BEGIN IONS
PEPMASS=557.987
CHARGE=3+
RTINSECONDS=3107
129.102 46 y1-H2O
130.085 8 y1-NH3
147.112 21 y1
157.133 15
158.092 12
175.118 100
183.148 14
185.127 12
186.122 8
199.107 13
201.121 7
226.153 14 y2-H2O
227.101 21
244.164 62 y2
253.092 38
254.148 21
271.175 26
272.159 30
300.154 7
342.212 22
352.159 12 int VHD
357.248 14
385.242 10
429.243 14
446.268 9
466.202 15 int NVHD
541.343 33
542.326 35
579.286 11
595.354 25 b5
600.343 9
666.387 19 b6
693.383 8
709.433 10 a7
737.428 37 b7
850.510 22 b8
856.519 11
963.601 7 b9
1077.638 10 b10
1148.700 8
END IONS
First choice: RILPDAALLNVHDPK
Confidence: near certain
Modifications: none
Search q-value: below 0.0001
Source protein: Malonyl CoA-acyl carrier protein transacylase (fabD, A0A0K2G8B4)

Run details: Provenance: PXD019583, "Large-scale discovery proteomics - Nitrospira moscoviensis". The sample originates from Nitrospira moscoviensis. For digestion, trypsin was used. Acquired on Q Exactive.